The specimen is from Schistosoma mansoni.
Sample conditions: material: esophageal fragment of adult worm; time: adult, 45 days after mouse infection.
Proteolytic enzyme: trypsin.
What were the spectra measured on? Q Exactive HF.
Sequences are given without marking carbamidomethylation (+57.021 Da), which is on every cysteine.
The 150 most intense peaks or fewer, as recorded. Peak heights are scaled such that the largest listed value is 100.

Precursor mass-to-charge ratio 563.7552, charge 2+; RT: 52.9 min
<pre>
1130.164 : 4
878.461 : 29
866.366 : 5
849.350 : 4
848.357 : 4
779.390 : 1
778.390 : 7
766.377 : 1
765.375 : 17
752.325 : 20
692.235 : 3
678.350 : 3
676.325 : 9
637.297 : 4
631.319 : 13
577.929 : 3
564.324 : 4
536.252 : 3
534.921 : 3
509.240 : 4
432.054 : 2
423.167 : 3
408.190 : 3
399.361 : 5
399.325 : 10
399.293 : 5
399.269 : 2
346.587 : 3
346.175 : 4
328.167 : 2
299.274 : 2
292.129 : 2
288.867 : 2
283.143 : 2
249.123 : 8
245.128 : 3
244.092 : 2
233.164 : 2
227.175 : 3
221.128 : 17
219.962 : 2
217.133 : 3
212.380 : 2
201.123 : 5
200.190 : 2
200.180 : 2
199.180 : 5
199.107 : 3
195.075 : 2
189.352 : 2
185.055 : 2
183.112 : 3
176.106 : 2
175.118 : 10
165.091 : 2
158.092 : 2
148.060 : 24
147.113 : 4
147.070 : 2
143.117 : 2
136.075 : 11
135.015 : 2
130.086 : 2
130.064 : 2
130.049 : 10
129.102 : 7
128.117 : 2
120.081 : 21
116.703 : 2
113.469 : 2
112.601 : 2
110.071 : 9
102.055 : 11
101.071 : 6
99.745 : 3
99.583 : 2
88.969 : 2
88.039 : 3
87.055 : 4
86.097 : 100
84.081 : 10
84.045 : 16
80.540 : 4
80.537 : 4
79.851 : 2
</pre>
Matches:
#1 TPFYQDNIE, 99%
Modifications: none
Elemental formula: C51H71N11O18
Matched intensity: 50%
Backbone bonds with an ion: 7 of 8
Protein match: Uncharacterized protein (G4LUL7)
Location: 67-75
Specificity: one end was not made by the enzyme
Labelled peaks: y1 148.06 | b2 199.11 | b3 346.18 | b4 509.24 | b5 637.30 | b6 752.33 | b7 866.37 | y1-H2O 130.05 | b3-H2O 328.17 | b7-H2O 848.36 | internal-PF-CO 217.13 | internal-QD 244.09 | internal-PF 245.13 | internal-YQ 292.13 | internal-PFY 408.19 | internal-PFYQ 536.25 | immonium E-H2O 84.05 | immonium L/I 86.10 | immonium N 87.06 | immonium D 88.04 | immonium Q 101.07 | immonium E 102.06 | immonium F 120.08 | immonium Y 136.08